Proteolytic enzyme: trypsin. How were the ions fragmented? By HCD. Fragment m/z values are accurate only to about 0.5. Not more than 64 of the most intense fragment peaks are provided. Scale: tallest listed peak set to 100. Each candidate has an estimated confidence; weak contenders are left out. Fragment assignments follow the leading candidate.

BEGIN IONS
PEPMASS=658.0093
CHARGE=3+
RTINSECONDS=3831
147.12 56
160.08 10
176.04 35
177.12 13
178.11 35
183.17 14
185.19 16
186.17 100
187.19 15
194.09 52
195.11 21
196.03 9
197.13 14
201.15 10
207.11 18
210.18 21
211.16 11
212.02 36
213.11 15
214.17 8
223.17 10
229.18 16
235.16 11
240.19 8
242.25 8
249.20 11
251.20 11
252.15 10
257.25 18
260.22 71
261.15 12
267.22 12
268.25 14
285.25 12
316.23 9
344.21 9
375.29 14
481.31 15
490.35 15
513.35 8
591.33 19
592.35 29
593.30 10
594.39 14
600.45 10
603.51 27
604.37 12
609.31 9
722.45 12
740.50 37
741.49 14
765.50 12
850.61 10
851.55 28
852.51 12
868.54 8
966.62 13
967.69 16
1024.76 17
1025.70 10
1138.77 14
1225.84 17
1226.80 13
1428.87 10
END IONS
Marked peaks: y1 (147.12) | b1 (186.17) | y2-H2O (242.25) | a2 or b4 2+ (257.25) | y2 (260.22) | b2-H2O (267.22) | b2-NH3 (268.25) | b2 (285.25) | y3 (375.29) | y4 (490.35) | b4 (513.35) | b5 (600.45) | y5 (603.51) | y5 13C (604.37) | y6-H2O (722.45) | y6 (740.50) | y6 13C (741.49) | y7-H2O (850.61) | y7-NH3 (851.55) | y7-NH3 13C (852.51) | y7 (868.54) | y8 (967.69) | y9 (1024.76) | y9 13C (1025.70) | y10 (1138.77) | y11 (1225.84) | y11 13C (1226.80)
Peptide candidates:
1. (cam)-KVLDSFSNGVQHLDDLK	85%
2. none of these	15%
Mods: carbamidomethylation on the N-terminus
Molecular formula: C86H138N24O29
Matched intensity: 50%
Bond coverage: 15 of 16
Precursor neutral mass: 1971.006 Da
Order not shown by the fragments: L3-D4